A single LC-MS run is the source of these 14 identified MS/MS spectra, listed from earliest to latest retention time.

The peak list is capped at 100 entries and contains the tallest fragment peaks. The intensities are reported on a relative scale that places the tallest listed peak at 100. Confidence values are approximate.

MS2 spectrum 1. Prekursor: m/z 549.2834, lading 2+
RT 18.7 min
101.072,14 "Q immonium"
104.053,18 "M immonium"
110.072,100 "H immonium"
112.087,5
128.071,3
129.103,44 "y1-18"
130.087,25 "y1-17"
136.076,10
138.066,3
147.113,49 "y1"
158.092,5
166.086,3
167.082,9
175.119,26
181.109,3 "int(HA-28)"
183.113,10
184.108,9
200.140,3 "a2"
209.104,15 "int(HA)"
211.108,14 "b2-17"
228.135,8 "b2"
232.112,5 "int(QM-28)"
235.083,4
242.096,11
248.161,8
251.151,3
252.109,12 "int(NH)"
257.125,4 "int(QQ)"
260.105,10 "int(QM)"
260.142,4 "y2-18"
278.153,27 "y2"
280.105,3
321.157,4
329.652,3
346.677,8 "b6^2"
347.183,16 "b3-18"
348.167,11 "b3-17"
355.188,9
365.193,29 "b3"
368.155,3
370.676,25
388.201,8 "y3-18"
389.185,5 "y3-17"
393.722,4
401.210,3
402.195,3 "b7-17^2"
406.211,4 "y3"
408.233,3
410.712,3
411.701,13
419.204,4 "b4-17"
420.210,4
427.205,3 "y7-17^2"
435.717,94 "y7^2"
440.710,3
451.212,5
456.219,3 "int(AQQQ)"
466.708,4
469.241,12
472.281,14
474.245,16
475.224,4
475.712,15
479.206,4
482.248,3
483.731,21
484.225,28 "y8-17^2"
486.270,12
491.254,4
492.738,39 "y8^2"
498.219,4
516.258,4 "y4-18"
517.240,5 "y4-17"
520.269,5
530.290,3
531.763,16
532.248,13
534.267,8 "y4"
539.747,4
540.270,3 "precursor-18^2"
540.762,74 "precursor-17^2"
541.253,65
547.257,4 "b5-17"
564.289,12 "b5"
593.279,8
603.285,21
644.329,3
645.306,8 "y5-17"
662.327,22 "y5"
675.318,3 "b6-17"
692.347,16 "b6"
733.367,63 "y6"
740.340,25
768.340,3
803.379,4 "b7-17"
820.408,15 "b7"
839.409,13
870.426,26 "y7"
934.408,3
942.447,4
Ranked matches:
1) LNHAQQQMK: 99%
Theoretical neutral mass: 1096.5448 Da
Precursor error: +6.8 ppm
Source protein: Midasin (MDN1, Q9NU22)
Species: Homo sapiens
Precursor neutral mass: 1096.552 Da

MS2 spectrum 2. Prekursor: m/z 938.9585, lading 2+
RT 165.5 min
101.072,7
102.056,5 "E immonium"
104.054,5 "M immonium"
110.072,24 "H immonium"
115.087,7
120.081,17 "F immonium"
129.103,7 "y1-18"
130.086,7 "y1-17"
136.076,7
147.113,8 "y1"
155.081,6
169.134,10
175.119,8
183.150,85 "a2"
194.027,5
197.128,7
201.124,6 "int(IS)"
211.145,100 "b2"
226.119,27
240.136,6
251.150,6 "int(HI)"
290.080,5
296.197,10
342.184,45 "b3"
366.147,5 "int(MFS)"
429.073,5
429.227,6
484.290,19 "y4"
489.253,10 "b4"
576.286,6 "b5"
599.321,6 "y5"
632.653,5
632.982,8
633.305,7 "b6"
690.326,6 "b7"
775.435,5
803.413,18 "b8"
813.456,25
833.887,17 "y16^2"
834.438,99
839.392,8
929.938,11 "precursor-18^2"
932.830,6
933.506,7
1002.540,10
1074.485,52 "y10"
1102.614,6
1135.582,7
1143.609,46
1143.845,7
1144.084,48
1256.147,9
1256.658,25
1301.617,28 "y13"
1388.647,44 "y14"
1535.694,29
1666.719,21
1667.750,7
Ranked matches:
1) PIMFSGGIGSMEADHISK: 99%
Theoretical neutral mass: 1875.8859 Da
Precursor error: +8.8 ppm
Source protein: Phosphoribosylformylglycinamidine synthase (PFAS, O15067)
Species: Homo sapiens
Precursor neutral mass: 1875.902 Da

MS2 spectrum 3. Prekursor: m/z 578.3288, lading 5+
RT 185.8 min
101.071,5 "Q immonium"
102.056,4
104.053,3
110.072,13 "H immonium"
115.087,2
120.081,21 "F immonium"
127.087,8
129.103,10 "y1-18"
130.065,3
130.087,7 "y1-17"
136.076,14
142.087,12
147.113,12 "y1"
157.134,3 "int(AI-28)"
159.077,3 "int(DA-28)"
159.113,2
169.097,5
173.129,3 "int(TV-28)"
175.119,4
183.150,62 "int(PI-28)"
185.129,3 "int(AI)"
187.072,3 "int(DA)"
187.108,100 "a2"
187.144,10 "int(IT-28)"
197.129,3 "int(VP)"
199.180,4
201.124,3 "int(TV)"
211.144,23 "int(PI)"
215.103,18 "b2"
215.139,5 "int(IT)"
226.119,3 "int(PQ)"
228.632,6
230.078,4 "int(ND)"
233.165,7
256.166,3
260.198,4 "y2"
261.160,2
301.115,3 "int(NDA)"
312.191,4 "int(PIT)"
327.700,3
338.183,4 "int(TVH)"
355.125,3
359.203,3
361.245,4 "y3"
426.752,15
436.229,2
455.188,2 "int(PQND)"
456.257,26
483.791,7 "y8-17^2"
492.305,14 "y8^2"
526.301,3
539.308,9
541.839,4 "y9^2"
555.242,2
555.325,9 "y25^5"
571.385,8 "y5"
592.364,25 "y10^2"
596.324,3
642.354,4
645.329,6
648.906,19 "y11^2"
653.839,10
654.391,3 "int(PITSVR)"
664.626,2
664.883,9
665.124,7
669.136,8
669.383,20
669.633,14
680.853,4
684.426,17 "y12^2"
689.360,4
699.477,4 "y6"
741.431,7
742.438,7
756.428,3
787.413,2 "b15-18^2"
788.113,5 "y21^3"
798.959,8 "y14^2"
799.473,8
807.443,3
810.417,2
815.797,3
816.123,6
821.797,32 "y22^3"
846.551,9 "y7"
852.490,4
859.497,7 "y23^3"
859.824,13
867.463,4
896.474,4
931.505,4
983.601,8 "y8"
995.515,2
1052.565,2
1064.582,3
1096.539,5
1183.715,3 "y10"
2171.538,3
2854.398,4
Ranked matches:
1) DVPITSVRPTPQNDAITVHFKPITLK: 99%
Theoretical neutral mass: 2886.5967 Da
Precursor error: +3.8 ppm
Source protein: Transmembrane protein 131 (TMEM131, Q92545)
Species: Homo sapiens
Precursor neutral mass: 2886.608 Da

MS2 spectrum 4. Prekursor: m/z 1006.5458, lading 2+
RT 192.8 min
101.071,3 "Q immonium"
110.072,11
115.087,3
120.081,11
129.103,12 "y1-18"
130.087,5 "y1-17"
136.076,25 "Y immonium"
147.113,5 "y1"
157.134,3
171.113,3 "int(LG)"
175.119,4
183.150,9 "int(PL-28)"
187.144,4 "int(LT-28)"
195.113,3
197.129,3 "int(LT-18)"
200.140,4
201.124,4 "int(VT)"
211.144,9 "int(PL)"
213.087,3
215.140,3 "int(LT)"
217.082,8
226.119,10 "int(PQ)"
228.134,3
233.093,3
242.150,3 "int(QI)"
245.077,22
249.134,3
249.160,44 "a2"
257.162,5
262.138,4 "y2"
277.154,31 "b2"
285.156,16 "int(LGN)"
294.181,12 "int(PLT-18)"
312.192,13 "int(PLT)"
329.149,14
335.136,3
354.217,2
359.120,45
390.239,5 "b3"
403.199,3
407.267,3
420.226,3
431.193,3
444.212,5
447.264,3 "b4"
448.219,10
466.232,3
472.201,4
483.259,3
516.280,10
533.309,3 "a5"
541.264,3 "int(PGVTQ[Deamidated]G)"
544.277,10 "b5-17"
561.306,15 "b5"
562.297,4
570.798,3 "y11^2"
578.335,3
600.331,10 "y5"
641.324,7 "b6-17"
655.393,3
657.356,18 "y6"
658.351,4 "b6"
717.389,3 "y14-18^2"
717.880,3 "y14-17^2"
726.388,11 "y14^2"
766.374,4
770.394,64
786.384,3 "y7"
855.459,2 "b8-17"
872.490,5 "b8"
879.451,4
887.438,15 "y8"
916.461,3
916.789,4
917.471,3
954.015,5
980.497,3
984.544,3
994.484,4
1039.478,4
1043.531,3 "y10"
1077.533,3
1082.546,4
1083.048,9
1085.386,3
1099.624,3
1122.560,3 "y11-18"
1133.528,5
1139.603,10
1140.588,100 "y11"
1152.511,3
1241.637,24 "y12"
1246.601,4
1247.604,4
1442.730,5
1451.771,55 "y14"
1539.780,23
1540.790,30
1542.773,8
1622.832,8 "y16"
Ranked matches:
1) YILGNPLTPGVTQ[Deamidated]GPQIDK: 99%
Theoretical neutral mass: 2011.0626 Da
Precursor error: +7.2 ppm
Source protein: Aldehyde dehydrogenase 1A1 (ALDH1A1, P00352)
Species: Homo sapiens
Precursor neutral mass: 2011.077 Da

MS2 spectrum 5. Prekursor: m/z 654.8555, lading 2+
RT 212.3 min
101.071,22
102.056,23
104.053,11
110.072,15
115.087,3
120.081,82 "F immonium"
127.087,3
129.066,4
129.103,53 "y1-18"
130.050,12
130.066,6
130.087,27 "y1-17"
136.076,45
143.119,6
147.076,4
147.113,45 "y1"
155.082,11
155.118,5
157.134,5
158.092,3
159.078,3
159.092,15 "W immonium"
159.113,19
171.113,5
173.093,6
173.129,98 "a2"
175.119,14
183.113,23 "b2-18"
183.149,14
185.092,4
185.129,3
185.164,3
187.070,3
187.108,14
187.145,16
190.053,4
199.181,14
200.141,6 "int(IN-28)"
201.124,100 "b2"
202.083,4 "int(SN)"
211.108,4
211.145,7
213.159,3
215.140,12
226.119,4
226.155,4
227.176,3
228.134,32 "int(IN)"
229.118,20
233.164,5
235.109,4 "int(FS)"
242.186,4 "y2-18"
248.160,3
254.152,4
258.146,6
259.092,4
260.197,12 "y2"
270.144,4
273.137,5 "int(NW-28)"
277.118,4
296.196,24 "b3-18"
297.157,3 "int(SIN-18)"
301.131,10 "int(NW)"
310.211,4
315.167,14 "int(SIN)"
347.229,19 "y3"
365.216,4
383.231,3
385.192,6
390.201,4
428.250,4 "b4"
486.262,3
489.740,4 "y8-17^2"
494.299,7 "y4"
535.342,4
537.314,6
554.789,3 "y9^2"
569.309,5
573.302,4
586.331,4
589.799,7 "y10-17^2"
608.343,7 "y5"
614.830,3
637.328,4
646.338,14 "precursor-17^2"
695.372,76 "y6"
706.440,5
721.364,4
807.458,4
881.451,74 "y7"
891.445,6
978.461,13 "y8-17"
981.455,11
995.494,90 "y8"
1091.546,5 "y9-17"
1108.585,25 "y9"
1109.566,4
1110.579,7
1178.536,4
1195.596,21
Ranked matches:
1) LSINWSNFSLK: 99%
Theoretical neutral mass: 1307.6874 Da
Precursor error: +6.9 ppm
Source protein: Protein FAM193A (FAM193A, P78312)
Species: Homo sapiens
Precursor neutral mass: 1307.696 Da

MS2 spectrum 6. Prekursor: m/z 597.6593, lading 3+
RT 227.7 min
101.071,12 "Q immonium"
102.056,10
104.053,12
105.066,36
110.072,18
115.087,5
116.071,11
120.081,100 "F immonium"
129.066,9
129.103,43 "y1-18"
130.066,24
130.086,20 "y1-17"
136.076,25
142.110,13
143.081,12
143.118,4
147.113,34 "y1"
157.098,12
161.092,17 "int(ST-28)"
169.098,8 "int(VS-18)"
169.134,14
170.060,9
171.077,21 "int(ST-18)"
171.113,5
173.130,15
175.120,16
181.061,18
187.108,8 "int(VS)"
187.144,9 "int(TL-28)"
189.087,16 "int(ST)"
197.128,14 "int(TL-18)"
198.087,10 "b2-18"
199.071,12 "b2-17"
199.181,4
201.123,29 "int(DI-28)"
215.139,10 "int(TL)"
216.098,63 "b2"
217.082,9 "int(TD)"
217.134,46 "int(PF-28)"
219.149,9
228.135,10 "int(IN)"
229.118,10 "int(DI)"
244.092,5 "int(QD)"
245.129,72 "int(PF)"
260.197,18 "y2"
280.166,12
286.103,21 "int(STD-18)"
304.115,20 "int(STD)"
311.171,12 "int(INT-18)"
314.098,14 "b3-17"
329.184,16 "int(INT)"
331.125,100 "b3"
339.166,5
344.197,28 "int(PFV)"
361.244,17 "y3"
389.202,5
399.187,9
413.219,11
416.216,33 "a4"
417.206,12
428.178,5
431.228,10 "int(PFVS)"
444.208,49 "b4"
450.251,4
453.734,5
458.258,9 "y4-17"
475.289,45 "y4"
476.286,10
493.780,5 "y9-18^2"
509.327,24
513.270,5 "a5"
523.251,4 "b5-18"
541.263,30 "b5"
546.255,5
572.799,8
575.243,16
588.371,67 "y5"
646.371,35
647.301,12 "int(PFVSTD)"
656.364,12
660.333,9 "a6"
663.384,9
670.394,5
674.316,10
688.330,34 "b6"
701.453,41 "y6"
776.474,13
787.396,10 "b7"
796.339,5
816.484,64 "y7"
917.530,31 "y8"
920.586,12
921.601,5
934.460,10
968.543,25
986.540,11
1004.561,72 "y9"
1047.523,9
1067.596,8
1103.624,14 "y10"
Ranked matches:
1) SQDIPFVSTDIINTLK: 99%
Theoretical neutral mass: 1789.9462 Da
Precursor error: +5.5 ppm
Source protein: Cordon-bleu protein-like 1 (COBLL1, Q53SF7)
Species: Homo sapiens
Precursor neutral mass: 1789.956 Da

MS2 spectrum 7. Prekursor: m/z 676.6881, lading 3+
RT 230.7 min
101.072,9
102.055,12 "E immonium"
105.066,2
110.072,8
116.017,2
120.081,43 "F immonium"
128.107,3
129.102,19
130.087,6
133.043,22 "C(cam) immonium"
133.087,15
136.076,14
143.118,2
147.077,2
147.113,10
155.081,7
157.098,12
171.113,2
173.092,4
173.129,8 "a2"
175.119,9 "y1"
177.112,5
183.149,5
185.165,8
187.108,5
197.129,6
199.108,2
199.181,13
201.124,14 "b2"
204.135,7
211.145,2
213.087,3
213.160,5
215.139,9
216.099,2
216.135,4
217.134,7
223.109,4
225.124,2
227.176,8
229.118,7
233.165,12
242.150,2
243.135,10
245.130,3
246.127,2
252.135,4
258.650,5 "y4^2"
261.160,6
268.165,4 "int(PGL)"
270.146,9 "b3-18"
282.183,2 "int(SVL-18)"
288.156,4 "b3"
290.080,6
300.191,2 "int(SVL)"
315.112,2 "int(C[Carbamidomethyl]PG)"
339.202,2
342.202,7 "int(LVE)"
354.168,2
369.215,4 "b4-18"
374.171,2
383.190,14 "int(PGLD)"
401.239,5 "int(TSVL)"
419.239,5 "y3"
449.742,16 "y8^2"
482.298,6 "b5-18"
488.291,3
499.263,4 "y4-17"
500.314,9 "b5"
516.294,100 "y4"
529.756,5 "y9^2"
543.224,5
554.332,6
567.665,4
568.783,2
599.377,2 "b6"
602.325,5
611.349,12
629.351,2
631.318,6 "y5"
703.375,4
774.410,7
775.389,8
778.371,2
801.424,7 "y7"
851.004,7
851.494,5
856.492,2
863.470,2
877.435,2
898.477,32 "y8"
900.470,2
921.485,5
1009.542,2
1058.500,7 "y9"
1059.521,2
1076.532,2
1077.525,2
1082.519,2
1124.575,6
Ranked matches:
1) VTSVLVELEC[Carbamidomethyl]PGLDPPFR: 99%
Theoretical neutral mass: 2027.0398 Da
Precursor error: +1.3 ppm
Source protein: Gremlin-2 (GREM2, Q9H772)
Species: Homo sapiens
Precursor neutral mass: 2027.042 Da

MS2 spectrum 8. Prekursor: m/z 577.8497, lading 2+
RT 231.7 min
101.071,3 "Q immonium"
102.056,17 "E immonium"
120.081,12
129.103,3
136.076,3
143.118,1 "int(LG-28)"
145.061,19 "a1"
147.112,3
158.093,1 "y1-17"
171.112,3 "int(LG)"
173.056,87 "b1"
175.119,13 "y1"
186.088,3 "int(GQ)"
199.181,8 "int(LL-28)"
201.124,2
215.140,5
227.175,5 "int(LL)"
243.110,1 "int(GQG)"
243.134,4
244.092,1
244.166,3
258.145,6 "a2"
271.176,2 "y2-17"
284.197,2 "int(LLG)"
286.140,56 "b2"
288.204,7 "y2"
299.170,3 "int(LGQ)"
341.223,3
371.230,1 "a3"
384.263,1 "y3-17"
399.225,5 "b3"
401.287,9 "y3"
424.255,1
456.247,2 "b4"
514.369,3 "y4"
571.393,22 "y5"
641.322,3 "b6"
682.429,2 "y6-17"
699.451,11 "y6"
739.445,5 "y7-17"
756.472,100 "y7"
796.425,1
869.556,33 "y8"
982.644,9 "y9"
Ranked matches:
1) [Carbamyl]-ELLGQGLLLR: 99%
Theoretical neutral mass: 1153.6819 Da
Precursor error: +2.5 ppm
Precursor neutral mass: 1153.685 Da

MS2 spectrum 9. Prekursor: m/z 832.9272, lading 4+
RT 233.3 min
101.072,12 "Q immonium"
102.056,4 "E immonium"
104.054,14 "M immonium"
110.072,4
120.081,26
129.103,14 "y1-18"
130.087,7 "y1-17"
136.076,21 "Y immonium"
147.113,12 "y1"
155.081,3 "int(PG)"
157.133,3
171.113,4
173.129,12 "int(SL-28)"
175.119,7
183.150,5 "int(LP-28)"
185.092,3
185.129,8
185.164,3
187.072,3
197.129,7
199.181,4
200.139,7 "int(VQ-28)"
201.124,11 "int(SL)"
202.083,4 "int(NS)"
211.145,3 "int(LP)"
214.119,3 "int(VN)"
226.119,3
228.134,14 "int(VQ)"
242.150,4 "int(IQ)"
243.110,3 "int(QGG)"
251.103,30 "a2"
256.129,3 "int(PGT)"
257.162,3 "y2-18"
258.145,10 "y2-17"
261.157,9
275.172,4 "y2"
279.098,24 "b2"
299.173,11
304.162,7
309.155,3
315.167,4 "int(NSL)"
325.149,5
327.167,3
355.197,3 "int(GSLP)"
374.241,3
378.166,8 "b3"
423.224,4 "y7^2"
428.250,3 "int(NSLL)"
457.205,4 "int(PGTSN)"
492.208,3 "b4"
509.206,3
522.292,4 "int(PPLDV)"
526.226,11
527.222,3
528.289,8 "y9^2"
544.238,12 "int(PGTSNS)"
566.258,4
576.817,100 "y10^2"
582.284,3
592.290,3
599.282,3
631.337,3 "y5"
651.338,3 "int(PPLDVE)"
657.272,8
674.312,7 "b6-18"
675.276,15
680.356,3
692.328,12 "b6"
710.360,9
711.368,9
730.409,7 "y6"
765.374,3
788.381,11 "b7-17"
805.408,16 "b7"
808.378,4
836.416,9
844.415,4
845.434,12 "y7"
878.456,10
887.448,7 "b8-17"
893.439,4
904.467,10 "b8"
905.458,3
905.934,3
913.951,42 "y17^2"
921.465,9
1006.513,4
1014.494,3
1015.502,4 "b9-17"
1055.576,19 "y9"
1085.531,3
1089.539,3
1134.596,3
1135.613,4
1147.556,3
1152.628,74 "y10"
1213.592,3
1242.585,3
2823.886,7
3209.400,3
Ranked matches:
1) DYVNSLLVQGGVGSLPGTSNSMPPLDVENIQK: 90%
Theoretical neutral mass: 3327.6657 Da
Precursor error: +4.2 ppm
Source protein: Lamina-associated polypeptide 2, isoform alpha (TMPO, P42166)
Species: Homo sapiens
Precursor neutral mass: 3327.680 Da

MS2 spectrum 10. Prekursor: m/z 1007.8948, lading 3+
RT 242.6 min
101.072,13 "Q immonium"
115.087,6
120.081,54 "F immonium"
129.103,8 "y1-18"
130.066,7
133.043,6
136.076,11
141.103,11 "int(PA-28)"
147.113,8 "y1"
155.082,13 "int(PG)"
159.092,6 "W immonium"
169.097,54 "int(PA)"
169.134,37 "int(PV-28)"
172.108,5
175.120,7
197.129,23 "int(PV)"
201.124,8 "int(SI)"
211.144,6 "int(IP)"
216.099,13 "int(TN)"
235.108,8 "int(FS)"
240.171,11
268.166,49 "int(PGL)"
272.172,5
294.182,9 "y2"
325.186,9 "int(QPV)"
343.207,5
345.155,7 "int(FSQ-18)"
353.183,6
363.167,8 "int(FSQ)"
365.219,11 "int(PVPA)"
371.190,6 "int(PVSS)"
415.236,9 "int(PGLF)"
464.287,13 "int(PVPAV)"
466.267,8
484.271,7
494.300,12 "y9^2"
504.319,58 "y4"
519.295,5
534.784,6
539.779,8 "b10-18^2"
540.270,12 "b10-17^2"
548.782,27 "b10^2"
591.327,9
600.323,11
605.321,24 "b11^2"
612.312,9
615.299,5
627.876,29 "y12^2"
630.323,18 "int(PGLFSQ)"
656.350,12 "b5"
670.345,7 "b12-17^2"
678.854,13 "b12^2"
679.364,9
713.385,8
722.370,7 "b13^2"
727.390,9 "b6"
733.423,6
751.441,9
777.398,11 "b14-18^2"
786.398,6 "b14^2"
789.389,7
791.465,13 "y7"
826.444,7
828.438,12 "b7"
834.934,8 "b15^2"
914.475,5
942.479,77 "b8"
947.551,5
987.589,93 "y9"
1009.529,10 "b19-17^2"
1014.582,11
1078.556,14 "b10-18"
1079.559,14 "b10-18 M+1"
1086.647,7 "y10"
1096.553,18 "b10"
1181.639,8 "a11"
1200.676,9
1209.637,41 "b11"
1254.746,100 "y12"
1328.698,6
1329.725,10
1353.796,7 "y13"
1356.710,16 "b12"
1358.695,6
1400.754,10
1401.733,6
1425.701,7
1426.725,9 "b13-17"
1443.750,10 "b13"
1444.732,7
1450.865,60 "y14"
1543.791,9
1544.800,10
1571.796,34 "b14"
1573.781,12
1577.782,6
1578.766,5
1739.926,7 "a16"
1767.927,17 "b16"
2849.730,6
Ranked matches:
1) ALREWATNPGLFSQPVPAVPVSSIPLFK: 99%
Theoretical neutral mass: 3020.6488 Da
Precursor error: +4.6 ppm
Source protein: NGFI-A-binding protein 2 (NAB2, Q15742)
Species: Homo sapiens
Precursor neutral mass: 3020.663 Da
Likely also present: ELDSGLAESVSTLIWAAPR, charge 2, m/z 1008.03; its peaks: 175.12 y1 | 272.17 y2 | 343.21 y3 | 600.32 y5 | 615.30 b6 | 1200.68 y11 | 1400.75 y13

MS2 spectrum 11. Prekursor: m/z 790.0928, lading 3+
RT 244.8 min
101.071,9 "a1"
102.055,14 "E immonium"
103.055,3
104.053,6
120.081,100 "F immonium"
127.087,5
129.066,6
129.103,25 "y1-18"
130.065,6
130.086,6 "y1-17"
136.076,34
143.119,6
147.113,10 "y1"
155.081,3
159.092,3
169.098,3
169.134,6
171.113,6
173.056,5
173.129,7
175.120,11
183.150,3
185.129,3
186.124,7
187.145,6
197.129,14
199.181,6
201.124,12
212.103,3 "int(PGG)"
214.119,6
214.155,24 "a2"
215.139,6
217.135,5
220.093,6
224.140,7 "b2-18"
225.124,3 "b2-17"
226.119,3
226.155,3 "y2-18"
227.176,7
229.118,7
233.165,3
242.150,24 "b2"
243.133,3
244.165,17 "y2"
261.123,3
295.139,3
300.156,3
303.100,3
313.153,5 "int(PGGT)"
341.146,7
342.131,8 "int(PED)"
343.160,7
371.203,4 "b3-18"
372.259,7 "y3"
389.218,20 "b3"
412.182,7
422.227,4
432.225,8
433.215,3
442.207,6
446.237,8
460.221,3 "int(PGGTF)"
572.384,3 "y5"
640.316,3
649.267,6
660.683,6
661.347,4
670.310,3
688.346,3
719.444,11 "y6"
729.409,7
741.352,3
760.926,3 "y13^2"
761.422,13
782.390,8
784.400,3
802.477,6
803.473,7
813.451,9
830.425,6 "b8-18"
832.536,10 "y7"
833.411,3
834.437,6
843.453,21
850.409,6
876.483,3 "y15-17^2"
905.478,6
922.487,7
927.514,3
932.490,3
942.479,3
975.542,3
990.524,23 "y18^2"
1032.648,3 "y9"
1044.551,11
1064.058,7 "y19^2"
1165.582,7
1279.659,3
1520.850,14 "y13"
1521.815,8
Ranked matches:
1) QLFPGGTFPEDFSILFTVKPK: 99%
Theoretical neutral mass: 2367.2515 Da
Precursor error: +2.2 ppm
Source protein: Collagen alpha-1(XI) chain (COL11A1, P12107)
Species: Homo sapiens
Precursor neutral mass: 2367.257 Da

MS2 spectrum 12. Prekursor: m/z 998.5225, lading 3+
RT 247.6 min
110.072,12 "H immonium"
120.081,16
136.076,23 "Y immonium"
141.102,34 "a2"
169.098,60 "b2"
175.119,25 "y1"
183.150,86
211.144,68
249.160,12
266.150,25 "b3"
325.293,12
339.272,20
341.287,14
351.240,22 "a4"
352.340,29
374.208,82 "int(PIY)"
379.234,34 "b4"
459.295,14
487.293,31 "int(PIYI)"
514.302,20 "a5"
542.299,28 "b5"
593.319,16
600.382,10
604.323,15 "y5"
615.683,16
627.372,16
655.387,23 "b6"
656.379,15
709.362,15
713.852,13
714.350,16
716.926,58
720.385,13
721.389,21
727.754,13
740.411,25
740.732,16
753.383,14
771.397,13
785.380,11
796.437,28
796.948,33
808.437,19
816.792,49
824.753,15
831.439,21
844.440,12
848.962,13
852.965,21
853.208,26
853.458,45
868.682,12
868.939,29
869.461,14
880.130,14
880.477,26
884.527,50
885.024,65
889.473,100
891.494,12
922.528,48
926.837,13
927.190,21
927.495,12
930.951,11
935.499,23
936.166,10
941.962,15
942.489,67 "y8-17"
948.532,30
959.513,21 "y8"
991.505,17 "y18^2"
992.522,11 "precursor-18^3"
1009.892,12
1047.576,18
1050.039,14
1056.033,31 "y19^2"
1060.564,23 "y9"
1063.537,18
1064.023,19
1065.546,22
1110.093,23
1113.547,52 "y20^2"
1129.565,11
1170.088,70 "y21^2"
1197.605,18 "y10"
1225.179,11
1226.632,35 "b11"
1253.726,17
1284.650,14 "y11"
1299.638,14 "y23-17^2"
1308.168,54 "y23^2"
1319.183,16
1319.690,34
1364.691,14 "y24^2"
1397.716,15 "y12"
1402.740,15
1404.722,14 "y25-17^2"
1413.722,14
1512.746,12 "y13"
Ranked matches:
1) PAPIYILDEVDAALDLSHTQNIGQMLR: 99%
Theoretical neutral mass: 2992.5328 Da
Precursor error: +4.3 ppm
Source protein: Structural maintenance of chromosomes protein 2 (SMC2, O95347)
Species: Homo sapiens
Precursor neutral mass: 2992.546 Da

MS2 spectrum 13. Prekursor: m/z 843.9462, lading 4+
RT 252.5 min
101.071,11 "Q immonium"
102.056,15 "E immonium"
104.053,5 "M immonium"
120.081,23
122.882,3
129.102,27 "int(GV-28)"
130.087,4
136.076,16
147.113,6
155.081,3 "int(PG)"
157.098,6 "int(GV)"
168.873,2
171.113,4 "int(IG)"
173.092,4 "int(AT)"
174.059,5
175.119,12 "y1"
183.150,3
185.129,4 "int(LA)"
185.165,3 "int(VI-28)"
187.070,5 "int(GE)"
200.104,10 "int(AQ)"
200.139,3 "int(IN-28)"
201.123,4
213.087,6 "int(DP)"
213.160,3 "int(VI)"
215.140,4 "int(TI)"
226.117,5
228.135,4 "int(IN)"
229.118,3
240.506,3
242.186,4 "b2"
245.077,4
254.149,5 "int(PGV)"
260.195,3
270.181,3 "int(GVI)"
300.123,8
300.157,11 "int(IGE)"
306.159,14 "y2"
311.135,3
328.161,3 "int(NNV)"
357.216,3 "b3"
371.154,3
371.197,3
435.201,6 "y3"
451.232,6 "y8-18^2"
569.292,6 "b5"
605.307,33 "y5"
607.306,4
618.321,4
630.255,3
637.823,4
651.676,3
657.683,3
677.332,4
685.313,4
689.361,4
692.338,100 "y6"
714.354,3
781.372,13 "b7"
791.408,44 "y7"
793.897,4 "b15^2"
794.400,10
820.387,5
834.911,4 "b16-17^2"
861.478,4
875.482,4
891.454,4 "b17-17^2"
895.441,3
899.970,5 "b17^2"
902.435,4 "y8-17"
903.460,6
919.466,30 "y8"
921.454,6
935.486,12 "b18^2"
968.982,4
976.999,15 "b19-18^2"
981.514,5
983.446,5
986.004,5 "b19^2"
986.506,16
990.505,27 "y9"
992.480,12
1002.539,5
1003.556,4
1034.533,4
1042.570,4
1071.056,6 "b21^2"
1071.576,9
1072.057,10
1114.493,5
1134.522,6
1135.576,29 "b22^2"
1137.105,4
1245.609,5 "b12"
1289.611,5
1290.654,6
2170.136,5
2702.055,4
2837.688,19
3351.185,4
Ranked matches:
1) LKDPDPDPNPGVINNVLATIGELAQVSGLEMR: 99%
Theoretical neutral mass: 3371.7395 Da
Precursor error: +4.8 ppm
Source protein: Serine/threonine-protein kinase mTOR (MTOR, P42345)
Species: Homo sapiens
Precursor neutral mass: 3371.756 Da

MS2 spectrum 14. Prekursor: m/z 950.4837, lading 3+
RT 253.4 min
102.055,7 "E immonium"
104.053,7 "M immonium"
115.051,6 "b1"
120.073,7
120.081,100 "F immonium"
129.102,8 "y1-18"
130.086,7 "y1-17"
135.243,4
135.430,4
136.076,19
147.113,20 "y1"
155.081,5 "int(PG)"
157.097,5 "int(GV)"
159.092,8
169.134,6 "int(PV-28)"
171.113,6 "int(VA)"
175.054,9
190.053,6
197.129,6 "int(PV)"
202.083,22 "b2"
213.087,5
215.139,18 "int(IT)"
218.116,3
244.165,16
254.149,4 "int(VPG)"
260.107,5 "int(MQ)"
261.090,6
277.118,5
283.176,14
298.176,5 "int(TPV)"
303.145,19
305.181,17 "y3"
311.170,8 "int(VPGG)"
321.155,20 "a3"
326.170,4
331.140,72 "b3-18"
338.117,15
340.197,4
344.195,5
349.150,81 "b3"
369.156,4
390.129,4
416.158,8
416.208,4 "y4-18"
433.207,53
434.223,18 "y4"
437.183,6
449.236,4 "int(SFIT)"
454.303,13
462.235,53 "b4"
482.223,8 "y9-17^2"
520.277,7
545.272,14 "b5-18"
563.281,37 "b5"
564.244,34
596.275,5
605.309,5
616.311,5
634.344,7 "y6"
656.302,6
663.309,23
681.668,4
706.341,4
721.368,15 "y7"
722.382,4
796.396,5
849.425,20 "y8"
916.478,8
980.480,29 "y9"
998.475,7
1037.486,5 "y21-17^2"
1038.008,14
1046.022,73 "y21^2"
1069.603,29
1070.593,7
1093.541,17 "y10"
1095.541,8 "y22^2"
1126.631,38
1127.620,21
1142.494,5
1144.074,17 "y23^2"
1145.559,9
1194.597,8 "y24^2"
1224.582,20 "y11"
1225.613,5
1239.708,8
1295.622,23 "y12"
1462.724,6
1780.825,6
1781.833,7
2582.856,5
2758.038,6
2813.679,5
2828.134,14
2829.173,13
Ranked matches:
1) [Carbamyl]-ASFITPVPGGVGPMTVAMLMQSTVESAK: 99%
Theoretical neutral mass: 2848.4173 Da
Precursor error: +4.2 ppm
Source protein: C-1-tetrahydrofolate synthase, cytoplasmic (MTHFD1, P11586)
Species: Homo sapiens
Precursor neutral mass: 2848.429 Da

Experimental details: The sample was taken from Homo sapiens. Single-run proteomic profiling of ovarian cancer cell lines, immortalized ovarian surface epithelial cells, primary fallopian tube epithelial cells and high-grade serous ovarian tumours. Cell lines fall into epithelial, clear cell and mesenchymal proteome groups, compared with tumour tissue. Conditions of this sample: material: cell line; strain: TOV112D. The peptides result from digestion with trypsin. Fragmentation mode: HCD.